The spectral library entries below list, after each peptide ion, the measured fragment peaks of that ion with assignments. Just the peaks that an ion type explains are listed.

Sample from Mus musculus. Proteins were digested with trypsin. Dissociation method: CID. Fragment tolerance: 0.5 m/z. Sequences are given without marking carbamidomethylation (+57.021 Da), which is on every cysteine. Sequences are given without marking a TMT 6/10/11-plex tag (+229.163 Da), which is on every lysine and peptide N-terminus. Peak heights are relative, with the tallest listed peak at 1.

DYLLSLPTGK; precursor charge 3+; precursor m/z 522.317
316.25 [0.86] y4^2+,
359.20 [0.06] y1-17,
376.25 [0.19] y1,
458.90 [1.00] b6-18^2+,
467.78 [0.57] b6^2+,
508.28 [0.30] b2,
534.24 [0.05] y3,
566.81 [0.10] b8^2+,
595.19 [0.25] b9^2+,
631.36 [0.76] y4,
744.41 [0.04] y5
Reliability: 99%

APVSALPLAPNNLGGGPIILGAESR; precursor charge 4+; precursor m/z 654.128
384.84 [0.32] b6^2+,
391.14 [0.07] y3,
433.36 [0.16] b7^2+,
462.11 [0.07] y4,
478.37 [0.19] y9^2+,
489.96 [0.23] b8^2+,
497.38 [0.08] b3,
519.13 [0.48] y5,
520.20 [0.09] y5 M+1,
525.48 [1.00] b9^2+,
563.81 [0.10] y12^2+,
584.26 [0.08] b4,
632.25 [0.16] y6,
744.43 [0.13] b13^2+,
745.13 [0.12] y7,
746.21 [0.07] y7 M+1,
768.29 [0.43] b6,
769.28 [0.14] b6 M+1,
783.06 [0.75] y16^2+,
924.00 [0.59] y19^2+,
1126.46 [0.09] y12
Reliability: 99%